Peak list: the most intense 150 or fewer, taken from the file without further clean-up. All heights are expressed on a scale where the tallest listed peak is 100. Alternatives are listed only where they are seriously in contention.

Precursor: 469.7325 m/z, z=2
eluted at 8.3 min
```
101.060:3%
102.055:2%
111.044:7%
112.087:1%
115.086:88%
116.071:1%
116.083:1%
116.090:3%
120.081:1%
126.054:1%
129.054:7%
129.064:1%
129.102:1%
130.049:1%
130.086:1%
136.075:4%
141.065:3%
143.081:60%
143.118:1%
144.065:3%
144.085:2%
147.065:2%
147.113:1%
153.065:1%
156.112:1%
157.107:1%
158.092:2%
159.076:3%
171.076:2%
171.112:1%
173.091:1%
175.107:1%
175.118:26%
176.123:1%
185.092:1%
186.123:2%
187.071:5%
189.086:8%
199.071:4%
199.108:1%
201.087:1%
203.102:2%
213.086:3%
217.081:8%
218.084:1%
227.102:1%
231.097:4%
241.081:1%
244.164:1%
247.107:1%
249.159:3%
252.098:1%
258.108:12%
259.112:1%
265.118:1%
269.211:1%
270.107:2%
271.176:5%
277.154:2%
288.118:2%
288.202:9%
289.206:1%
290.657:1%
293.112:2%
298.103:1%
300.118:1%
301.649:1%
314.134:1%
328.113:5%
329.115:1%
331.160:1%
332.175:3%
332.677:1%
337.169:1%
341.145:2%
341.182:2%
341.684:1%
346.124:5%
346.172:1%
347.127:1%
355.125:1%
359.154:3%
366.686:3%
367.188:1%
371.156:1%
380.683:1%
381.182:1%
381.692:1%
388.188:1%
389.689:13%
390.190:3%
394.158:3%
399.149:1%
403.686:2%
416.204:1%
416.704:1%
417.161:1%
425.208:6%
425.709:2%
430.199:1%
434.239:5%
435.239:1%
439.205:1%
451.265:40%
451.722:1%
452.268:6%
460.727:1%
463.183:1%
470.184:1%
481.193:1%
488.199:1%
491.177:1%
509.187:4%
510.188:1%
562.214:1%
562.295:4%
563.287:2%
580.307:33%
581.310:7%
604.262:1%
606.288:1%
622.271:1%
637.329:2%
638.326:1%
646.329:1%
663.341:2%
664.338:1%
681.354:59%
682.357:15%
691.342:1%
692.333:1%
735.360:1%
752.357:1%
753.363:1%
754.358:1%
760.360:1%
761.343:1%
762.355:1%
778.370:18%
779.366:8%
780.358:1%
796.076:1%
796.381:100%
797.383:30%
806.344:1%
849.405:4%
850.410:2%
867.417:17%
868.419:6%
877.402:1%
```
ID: AADTEYIR (99%)
Modifications: none; Chemical formula: C40H63N11O15; Theoretical neutral mass: 937.4505 Da; Share of listed intensity explained: 89%; Bonds covered: 7 of 7; Protein match: Protein DD3-3 (DD3-3, Q58A42); Position in protein: 104-111; Taxon: Dictyostelium discoideum; Observed mass: 937.450 Da; Residues the ladder does not order: none
Assigned peaks:
102.055  imm. E
112.087  imm. R-NH3
115.086  a2
116.090  a2 M+1
136.075  imm. Y
143.081  b2
144.085  b2 M+1
157.107  y1-H2O
158.092  y1-NH3
159.076  AD-CO internal
175.118  y1
176.123  y1 M+1
187.071  AD internal
189.086  DT-CO internal
199.071  DT-H2O internal
203.102  TE-CO internal
213.086  TE-H2O internal
217.081  DT internal
218.084  DT internal M+1
231.097  TE internal
249.159  YI-CO internal
258.108  b3
259.112  b3 M+1
265.118  EY-CO internal
270.107  ADT-H2O internal
271.176  y2-NH3
277.154  YI internal
288.118  ADT internal
288.202  y2
289.206  y2 M+1
290.657  y4++
293.112  EY internal
328.113  DTE-H2O internal
329.115  DTE-H2O internal M+1
331.160  a4
332.175  y5-H2O++
332.677  y5-H2O++ M+1
341.145  b4-H2O
341.182  y5++
341.684  y5++ M+1
346.124  DTE internal
347.127  DTE internal M+1
359.154  b4
389.689  y6-H2O++
390.190  y6-H2O++ M+1
394.158  TEY internal
417.161  ADTE internal
425.208  y7-H2O++
425.709  y7-H2O++ M+1
434.239  y3-NH3
435.239  y3-NH3 M+1
451.265  y3
452.268  y3 M+1
460.727  precursor-H2O++
488.199  b5
509.187  DTEY internal
510.188  DTEY internal M+1
562.295  y4-H2O
580.307  y4
581.310  y4 M+1
663.341  y5-H2O
681.354  y5
682.357  y5 M+1
778.370  y6-H2O
779.366  y6-H2O M+1
796.381  y6
797.383  y6 M+1
849.405  y7-H2O
850.410  y7-H2O M+1
867.417  y7
868.419  y7 M+1

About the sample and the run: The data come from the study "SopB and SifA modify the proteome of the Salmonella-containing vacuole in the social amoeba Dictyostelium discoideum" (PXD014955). Species in the dataset: Dictyostelium discoideum and Salmonella enterica subsp. enterica serovar Typhimurium str. 14028S. Vacuole-enriched fractions run on NuPAGE 4-12% gel, each lane cut into 10 slices, reduced, alkylated, in-gel trypsin digestion, C18 desalting; nano-LC (EASY-nLC 1000, 15 cm C18, 30 min gradient) on Q Exactive Plus, DDA top-10 HCD. Recorded for this sample: fraction: gel slice 4. Protease: trypsin. The fragmentation method was HCD.